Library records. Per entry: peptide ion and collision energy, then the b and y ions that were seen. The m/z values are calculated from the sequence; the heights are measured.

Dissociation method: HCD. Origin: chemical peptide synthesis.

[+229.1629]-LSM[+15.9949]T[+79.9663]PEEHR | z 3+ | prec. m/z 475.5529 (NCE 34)
156.59	100	y2(2+)
175.12	629	y1
221.11	20	y3(2+)
312.18	639	y2
334.16	919	y5(2+)
343.25	410	b1
430.29	979	b2
441.22	589	y3
570.26	689	y4
577.32	310	b3
667.32	999	y5

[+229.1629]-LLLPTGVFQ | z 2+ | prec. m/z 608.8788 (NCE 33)
147.08	799	y1
294.14	989	y2
343.25	100	b1
456.34	280	b2
569.42	999	b3
648.34	50	y6
767.52	100	b5
824.54	919	b6
923.61	859	b7
1070.68	210	b8

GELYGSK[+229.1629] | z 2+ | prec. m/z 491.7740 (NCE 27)
187.07	230	b2
300.16	430	b3
342.20	100	y4(2+)
376.28	130	y1
398.74	80	y5(2+)
463.22	30	b4
463.31	190	y2
520.33	999	y3
683.39	529	y4
796.48	40	y5

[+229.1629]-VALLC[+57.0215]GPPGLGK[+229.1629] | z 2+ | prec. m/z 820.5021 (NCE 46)
329.24	689	b1
376.28	130	y1
400.28	999	b2
433.30	270	y2
513.36	579	b3
546.38	60	y3
603.40	80	y4
626.44	200	b4
700.46	220	y5
786.47	80	b5
797.51	130	y6
843.50	60	b6
854.53	70	y7
1014.56	30	y8

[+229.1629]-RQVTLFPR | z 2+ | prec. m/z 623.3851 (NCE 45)
175.12	999	y1
272.17	716	y2
357.73	675	b4(2+)
386.27	513	b1
414.27	364	b5(2+)
419.24	162	y3
487.80	81	b6(2+)
514.33	122	b2
532.32	135	y4
613.40	108	b3
633.37	203	y5
714.45	432	b4
732.44	203	y6
827.53	378	b5
860.50	324	y7
974.60	135	b6

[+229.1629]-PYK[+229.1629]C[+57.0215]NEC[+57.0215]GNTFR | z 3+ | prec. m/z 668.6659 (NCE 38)
175.12	999	y1
322.19	150	y2
424.28	240	b3(2+)
490.29	220	b2
504.29	120	b4(2+)
537.28	60	y4
561.31	220	b5(2+)
594.30	210	y5
625.83	390	b6(2+)
705.85	160	b7(2+)
734.36	260	b8(2+)
754.33	330	y6
757.86	170	y10(2+)
791.38	519	b9(2+)
839.39	160	y11(2+)
841.91	150	b10(2+)
915.44	350	b11(2+)
1157.45	80	y9

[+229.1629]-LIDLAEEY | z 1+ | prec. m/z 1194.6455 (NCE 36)
343.25	360	b1
456.34	140	b2
571.37	999	b3
684.45	230	b4
755.49	170	b5
884.53	110	b6
1013.57	40	b7

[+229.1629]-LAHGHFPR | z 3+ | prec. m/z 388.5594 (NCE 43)
175.12	599	y1
272.17	390	y2
276.18	60	b3(2+)
278.65	70	y4(2+)
343.25	999	b1
414.29	889	b2
419.24	350	y3
551.35	100	b3
556.30	100	y4
608.37	90	b4
613.32	120	y5

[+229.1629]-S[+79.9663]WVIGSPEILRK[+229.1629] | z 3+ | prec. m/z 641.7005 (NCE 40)
266.69	80	y2(2+)
323.23	50	y3(2+)
376.28	999	y1
379.78	669	y4(2+)
397.17	420	b1
492.82	310	y6(2+)
532.38	60	y2
536.34	160	y7(2+)
564.85	599	y8(2+)
621.39	899	y9(2+)
645.46	60	y3
670.93	470	y10(2+)
682.32	240	b3
758.54	60	y4
763.97	380	y11(2+)
795.40	90	b4
984.64	230	y6
1071.67	90	y7
1128.69	360	y8
1241.78	260	y9
1340.85	70	y10

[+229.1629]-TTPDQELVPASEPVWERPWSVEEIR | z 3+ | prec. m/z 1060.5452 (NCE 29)
175.12	500	y1
288.20	999	y2
331.22	322	b1
417.25	211	y3
432.27	755	b2
508.26	78	y8(2+)
586.31	266	y9(2+)
644.35	843	b4
645.36	289	y5
772.40	144	b5
841.94	777	y13(2+)
901.45	511	b6
1014.53	533	b7
1015.52	655	y8
1034.02	466	y17(2+)
1083.55	311	y18(2+)
1113.60	877	b8
1140.09	111	y19(2+)
1204.62	44	y20(2+)
1268.65	466	y21(2+)
1326.16	67	y22(2+)
1425.21	144	y24(2+)
1446.72	289	b23(2+)
1497.76	222	b12
1503.26	122	b24(2+)

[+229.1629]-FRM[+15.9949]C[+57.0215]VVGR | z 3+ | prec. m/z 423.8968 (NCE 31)
166.11	42	y3(2+)
175.12	437	y1
215.64	21	y4(2+)
232.14	375	y2
267.17	395	b2(2+)
295.66	42	y5(2+)
331.21	999	y3
340.69	125	b3(2+)
377.24	104	b1
420.71	42	b4(2+)
430.28	520	y4
470.24	62	b5(2+)
519.77	62	b6(2+)
548.29	62	b7(2+)
590.31	229	y5

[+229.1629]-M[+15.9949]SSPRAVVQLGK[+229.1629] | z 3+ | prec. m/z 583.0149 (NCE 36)
376.28	143	y1
377.21	48	b1
402.72	95	b5(2+)
433.30	809	y2
546.38	619	y3
551.27	143	b3
598.89	333	y9(2+)
601.33	95	b9(2+)
642.40	999	y10(2+)
674.44	523	y4
685.92	856	y11(2+)
773.51	333	y5
872.58	95	y6
943.61	143	y7